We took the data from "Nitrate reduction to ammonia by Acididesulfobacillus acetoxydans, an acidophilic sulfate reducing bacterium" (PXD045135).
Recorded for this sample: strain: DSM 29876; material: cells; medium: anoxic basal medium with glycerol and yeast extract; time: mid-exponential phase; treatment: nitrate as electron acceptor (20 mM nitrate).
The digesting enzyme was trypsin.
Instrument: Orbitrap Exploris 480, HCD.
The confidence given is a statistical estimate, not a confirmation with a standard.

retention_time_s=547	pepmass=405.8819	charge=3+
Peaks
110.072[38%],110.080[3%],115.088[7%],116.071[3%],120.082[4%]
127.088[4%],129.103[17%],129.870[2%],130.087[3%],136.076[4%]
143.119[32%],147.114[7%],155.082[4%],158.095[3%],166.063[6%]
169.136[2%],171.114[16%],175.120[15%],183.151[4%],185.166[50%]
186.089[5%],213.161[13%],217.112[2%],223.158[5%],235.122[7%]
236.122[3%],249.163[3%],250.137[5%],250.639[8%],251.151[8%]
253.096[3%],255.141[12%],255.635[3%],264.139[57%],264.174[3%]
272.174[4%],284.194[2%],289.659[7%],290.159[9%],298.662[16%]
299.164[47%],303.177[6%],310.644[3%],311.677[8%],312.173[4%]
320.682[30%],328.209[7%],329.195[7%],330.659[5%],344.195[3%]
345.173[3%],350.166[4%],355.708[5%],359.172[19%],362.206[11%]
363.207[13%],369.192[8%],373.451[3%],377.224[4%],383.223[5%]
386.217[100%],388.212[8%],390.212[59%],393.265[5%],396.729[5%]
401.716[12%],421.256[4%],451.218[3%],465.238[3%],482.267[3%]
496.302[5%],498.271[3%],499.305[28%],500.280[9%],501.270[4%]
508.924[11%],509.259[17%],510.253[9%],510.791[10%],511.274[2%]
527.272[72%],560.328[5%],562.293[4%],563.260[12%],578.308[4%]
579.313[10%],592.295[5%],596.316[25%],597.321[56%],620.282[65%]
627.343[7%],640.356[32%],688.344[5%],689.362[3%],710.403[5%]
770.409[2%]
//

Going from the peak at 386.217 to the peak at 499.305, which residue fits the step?
The difference is 113.088, which corresponds to leucine or isoleucine (L/I), residue mass 113.084.

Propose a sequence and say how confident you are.
GPVHDGGPLGGPR
Probability correct: 99%
Other candidates: none found

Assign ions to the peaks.
y4 = 386.217, b7 = 620.282, imm H = 110.072, y5 = 499.305, b8(2+) = 359.172, y1 = 175.120, b6 = 563.260, y4-17 = 369.192, y3 = 329.195, y8 = 710.403, y2 = 272.174, a2 = 127.088, b8-18(2+) = 350.166, b2 = 155.082, b7(2+) = 310.644, y1-17 = 158.095

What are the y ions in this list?
y1, y2, y3, y4, y5 and y8.

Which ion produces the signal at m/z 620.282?
m/z 620.282 corresponds to b7, i.e. the first 7 residues (GPVHDGG), charge 1+.

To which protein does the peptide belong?
Penicillin binding protein transpeptidase domain (DEACI_2550, A0A8S0X5R9), residues 550 to 562.

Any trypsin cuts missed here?
None were missed.